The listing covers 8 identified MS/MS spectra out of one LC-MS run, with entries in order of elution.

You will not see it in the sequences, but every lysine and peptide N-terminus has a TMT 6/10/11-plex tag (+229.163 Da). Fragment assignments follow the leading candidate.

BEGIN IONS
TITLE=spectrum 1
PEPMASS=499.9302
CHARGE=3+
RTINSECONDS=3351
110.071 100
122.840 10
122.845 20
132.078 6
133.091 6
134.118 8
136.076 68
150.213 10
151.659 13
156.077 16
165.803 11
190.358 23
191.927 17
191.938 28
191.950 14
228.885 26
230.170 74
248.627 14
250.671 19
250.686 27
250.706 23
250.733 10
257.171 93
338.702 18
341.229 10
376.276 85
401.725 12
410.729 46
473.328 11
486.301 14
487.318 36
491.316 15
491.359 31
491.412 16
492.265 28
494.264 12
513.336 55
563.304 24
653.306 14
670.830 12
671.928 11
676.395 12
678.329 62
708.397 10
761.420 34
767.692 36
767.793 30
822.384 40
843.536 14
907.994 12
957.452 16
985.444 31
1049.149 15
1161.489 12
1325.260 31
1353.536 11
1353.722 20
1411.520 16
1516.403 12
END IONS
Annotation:
m/z 376.276: y1
m/z 513.336: y2
m/z 257.171: y2++
m/z 676.395: y3
m/z 338.702: y3++
m/z 410.729: y5++
m/z 492.265: b2
m/z 563.304: b3
m/z 678.329: b4
m/z 822.384: b6
m/z 985.444: b7
m/z 401.725: y5-H2O++
m/z 957.452: a7
m/z 110.071: immonium H
m/z 136.076: immonium Y
m/z 230.170: whole tag
First choice: FDADSGYHK
Confidence in the match: secure
PTMs: only the fixed ones
Elemental formula: C62[13C]8H102N14[15N]2O20
Theoretical neutral mass: 1496.7665 Da
Intensity explained: 51%
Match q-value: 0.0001
Stretches of unproven order: F1-D2, S5-G6

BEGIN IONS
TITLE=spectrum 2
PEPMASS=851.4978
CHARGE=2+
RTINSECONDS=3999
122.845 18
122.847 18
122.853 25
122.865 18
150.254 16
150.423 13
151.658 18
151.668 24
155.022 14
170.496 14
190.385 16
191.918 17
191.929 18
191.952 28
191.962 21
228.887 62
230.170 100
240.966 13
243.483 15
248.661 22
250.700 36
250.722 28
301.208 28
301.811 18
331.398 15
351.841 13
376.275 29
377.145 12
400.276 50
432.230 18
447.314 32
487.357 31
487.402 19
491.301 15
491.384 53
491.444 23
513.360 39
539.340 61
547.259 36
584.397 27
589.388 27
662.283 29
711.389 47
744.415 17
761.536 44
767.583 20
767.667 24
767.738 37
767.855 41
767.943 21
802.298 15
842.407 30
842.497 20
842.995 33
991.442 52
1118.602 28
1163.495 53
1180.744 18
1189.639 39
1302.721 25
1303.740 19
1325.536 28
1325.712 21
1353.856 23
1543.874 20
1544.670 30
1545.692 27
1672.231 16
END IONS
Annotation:
m/z 376.275: y1
m/z 447.314: y2
m/z 589.388: y4
m/z 1118.602: y9
m/z 1189.639: y10
m/z 1302.721: y11
m/z 301.208: b1
m/z 400.276: b2
m/z 513.360: b3
m/z 584.397: b4
m/z 842.497: precursor-H2O++
m/z 230.170: whole tag
m/z 842.995: precursor-H2O++ isotope
First choice: AVIASNAQEAAAK
Confidence in the match: secure
PTMs: only the fixed ones
Elemental formula: C68[13C]8H130N18[15N]2O23
Theoretical neutral mass: 1700.9827 Da
Intensity explained: 25%
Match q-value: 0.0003
Protein's organism: Lacticaseibacillus rhamnosus
Stretches of unproven order: S5-E9

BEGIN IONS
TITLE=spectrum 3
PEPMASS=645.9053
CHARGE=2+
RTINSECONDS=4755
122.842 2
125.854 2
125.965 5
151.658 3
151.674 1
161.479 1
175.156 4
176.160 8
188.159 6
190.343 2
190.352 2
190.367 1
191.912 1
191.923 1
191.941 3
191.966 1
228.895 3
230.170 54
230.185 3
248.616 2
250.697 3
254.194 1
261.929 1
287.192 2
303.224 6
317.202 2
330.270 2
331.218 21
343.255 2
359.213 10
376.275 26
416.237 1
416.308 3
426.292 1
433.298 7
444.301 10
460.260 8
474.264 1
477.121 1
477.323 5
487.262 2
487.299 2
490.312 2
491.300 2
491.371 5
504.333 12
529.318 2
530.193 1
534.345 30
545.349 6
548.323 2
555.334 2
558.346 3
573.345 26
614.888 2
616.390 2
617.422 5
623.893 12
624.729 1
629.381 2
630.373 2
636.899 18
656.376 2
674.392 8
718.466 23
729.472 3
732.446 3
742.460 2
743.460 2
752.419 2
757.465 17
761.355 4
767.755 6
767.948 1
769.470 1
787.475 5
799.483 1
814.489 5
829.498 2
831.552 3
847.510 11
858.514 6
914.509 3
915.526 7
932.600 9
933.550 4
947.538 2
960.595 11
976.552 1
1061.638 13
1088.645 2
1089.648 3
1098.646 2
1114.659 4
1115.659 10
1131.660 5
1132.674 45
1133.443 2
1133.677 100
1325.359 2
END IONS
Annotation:
m/z 376.275: y1
m/z 433.298: y2
m/z 504.333: y3
m/z 617.422: y4
m/z 718.466: y5
m/z 831.552: y6
m/z 932.600: y7
m/z 359.213: b1
m/z 460.260: b2
m/z 573.345: b3
m/z 674.392: b4
m/z 787.475: b5
m/z 858.514: b6
m/z 555.334: b3-H2O
m/z 656.376: b4-H2O
m/z 769.470: b5-H2O
m/z 331.218: a1
m/z 545.349: a3
m/z 636.899: precursor-H2O++
m/z 230.170: whole tag
First choice: ETITIAGK
Confidence in the match: secure
PTMs: only the fixed ones
Elemental formula: C52[13C]8H105N11[15N]2O17
Theoretical neutral mass: 1289.7960 Da
Intensity explained: 37%
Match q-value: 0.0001
Stretches of unproven order: none

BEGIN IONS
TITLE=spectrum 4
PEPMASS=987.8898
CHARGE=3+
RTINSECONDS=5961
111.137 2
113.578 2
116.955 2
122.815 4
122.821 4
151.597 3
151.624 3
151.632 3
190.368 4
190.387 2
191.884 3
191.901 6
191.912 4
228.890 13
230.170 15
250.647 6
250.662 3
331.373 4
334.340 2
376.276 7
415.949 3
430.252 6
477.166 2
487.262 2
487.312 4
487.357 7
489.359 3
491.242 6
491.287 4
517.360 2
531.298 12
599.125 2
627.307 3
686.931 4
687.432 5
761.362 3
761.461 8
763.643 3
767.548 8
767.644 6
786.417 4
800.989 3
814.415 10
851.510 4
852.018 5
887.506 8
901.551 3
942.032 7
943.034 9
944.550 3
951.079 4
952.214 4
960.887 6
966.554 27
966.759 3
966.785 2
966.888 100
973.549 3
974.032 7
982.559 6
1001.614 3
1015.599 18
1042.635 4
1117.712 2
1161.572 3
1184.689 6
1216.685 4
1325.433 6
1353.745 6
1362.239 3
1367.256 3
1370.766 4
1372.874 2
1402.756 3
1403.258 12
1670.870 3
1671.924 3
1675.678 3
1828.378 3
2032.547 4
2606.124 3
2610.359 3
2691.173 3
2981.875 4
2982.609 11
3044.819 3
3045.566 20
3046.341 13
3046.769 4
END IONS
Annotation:
m/z 376.276: y1
m/z 489.359: y2
m/z 1015.599: y7
m/z 1372.874: y8
m/z 686.931: y8++
m/z 800.989: y10++
m/z 851.510: y11++
m/z 430.252: b2
m/z 531.298: b3
m/z 814.415: b6
m/z 1161.572: b9
m/z 974.032: b14++
m/z 786.417: a6
m/z 966.554: precursor-CH4SO+++
m/z 230.170: whole tag
m/z 687.432: y8++ isotope
m/z 852.018: y11++ isotope
First choice: AETPADM(ox)TVVTEVKPTEAQLK
Confidence in the match: probable
PTMs: oxidation on M7
Elemental formula: C121[13C]12H224N27[15N]3O42S
Theoretical neutral mass: 2960.6349 Da
Intensity explained: 23%
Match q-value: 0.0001
Protein's organism: Lacticaseibacillus rhamnosus
Stretches of unproven order: A1-E2, P4-D6, M7-V9, E12-V13, P15-Q19

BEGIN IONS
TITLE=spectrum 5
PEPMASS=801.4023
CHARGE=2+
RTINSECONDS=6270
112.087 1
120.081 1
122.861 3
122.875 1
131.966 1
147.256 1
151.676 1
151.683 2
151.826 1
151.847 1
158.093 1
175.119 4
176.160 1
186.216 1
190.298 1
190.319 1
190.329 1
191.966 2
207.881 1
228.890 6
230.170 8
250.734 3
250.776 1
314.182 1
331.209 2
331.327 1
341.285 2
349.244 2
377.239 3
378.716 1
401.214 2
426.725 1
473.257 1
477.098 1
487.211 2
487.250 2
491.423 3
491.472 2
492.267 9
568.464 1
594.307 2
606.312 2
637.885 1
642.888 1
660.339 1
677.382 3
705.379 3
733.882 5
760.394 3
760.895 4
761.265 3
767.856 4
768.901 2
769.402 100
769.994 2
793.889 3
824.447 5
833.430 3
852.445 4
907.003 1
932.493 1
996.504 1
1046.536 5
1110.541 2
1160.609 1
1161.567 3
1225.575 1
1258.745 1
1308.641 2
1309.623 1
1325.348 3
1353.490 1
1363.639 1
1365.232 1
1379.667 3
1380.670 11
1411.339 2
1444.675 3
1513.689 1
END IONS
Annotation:
m/z 175.119: y1
m/z 331.209: y3
m/z 996.504: y9
m/z 1110.541: y10
m/z 1225.575: y11
m/z 377.239: b1
m/z 492.267: b2
m/z 606.312: b3
m/z 705.379: b4
m/z 852.445: b5
m/z 158.093: y1-NH3
m/z 314.182: y3-NH3
m/z 401.214: y4-NH3
m/z 833.430: y8-CH4SO
m/z 932.493: y9-CH4SO
m/z 1046.536: y10-CH4SO
m/z 1161.567: y11-CH4SO
m/z 349.244: a1
m/z 677.382: a4
m/z 824.447: a5
m/z 769.402: precursor-CH4SO++
m/z 112.087: immonium R-NH3
m/z 120.081: immonium F
m/z 230.170: whole tag
First choice: FDNVFM(ox)NASGVR
Confidence in the match: probable
PTMs: oxidation on M6
Elemental formula: C67[13C]4H109N18[15N]O21S
Theoretical neutral mass: 1600.7871 Da
Intensity explained: 59%
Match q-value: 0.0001
Stretches of unproven order: M6-S9, G10-V11

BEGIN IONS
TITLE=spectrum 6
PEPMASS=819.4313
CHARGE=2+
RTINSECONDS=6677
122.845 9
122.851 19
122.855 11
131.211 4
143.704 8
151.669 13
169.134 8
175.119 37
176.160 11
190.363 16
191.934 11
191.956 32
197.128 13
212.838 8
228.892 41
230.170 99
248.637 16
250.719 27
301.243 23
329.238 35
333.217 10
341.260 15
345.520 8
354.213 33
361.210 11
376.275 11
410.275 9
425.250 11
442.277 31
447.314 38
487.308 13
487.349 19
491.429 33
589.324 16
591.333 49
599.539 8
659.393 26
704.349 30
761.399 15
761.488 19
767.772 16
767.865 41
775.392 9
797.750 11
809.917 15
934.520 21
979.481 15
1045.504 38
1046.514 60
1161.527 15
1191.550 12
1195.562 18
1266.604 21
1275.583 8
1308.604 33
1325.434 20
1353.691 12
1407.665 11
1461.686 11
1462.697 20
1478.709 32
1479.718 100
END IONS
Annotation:
m/z 376.275: y1
m/z 447.314: y2
m/z 659.393: y4
m/z 934.520: y7
m/z 361.210: b1
m/z 589.324: b3
m/z 704.349: b4
m/z 775.392: b5
m/z 979.481: b7
m/z 1191.550: b9
m/z 333.217: a1
m/z 230.170: whole tag
First choice: MLDDAGFPDAK
Confidence in the match: probable
PTMs: only the fixed ones
Elemental formula: C67[13C]8H118N14[15N]2O22S
Theoretical neutral mass: 1636.8536 Da
Intensity explained: 21%
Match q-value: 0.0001
Stretches of unproven order: L2-D3, G6-F7, P8-D9

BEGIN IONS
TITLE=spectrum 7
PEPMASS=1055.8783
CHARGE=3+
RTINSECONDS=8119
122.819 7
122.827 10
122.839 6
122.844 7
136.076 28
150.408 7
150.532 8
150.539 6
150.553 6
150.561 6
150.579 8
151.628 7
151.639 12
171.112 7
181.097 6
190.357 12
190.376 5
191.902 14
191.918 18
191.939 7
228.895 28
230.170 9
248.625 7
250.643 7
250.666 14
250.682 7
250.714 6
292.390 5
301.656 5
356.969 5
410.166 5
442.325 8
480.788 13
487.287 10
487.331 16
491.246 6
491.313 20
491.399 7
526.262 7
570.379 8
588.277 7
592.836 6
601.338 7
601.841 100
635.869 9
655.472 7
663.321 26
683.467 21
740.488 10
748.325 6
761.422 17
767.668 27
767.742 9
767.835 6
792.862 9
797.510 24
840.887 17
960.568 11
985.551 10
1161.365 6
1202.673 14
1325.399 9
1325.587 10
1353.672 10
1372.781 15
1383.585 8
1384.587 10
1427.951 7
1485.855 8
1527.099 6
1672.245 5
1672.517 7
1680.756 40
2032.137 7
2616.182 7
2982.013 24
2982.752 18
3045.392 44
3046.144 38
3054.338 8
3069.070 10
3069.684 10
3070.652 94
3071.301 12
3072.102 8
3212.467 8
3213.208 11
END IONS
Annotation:
m/z 526.262: y4
m/z 663.321: y5
m/z 1383.585: y12
m/z 1680.756: y15
m/z 840.887: y15++
m/z 442.325: b2
m/z 570.379: b4
m/z 683.467: b5
m/z 740.488: b6
m/z 797.510: b7
m/z 960.568: b8
m/z 1202.673: b11
m/z 1372.781: b13
m/z 1485.855: b14
m/z 655.472: a5
m/z 136.076: immonium Y
m/z 230.170: whole tag
m/z 1384.587: y12 isotope
First choice: IVAGIGGYGNAIGIPTVGGETNFDHTYSR
Confidence in the match: probable
PTMs: only the fixed ones
Elemental formula: C138[13C]4H218N37[15N]O44
Theoretical neutral mass: 3164.6094 Da
Intensity explained: 23%
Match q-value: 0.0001
Protein's organism: Lacticaseibacillus rhamnosus
Stretches of unproven order: I1-V2, A3-G4, G9-A11, I12-G13, P15-V17, G18-D24, T26-R29

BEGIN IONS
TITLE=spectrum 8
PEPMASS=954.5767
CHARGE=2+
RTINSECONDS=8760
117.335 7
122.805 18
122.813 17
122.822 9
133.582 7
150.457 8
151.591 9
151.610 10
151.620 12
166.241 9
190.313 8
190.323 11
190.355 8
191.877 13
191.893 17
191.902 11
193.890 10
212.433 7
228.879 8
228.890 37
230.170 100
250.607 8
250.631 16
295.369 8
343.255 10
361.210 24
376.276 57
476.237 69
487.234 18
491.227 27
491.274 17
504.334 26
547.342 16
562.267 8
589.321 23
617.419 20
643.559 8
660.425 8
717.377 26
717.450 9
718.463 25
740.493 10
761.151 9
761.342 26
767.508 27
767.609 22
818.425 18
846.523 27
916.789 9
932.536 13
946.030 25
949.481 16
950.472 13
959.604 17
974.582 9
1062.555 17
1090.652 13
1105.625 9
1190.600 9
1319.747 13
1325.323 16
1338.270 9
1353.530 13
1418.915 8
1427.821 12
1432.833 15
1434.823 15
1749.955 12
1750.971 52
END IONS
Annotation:
m/z 376.276: y1
m/z 1090.652: y9
m/z 343.255: b1
m/z 547.342: b3
m/z 660.425: b4
m/z 717.450: b5
m/z 974.582: b8
m/z 1105.625: b9
m/z 230.170: whole tag
First choice: LGFIGTGVMGTGIVK
Confidence in the match: probable
PTMs: only the fixed ones
Elemental formula: C82[13C]8H152N18[15N]2O22S
Theoretical neutral mass: 1907.1320 Da
Intensity explained: 19%
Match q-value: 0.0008
Stretches of unproven order: G2-F3, G7-V8, G10-V14

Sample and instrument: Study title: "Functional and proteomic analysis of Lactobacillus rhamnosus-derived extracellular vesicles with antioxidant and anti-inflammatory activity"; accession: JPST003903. The sample is from Lacticaseibacillus rhamnosus. The study compares the proteomes of naturally secreted extracellular vesicles (EVs) and artificially generated cell-derived vesicles (CDVs) from a water kefir isolate of Lactobacillus rhamnosus. The vesicle types were also compared in antioxidant and anti-inflammatory cell assays. Six samples were TMT 6-plex labelled and pooled into one LC-MS/MS run. Experimental condition: strain: BS-Pro-8 (KCTC 15876BP); material: bacterial vesicles (extracellular vesicles and cell-derived vesicles, pooled); method: TMT 6-plex, nano-LC C18, Orbitrap Exploris 480; tmt channels: extracellular vesicles and cell-derived vesicles. The protein sample was treated with trypsin for digestion. Which fragmentation method? HCD.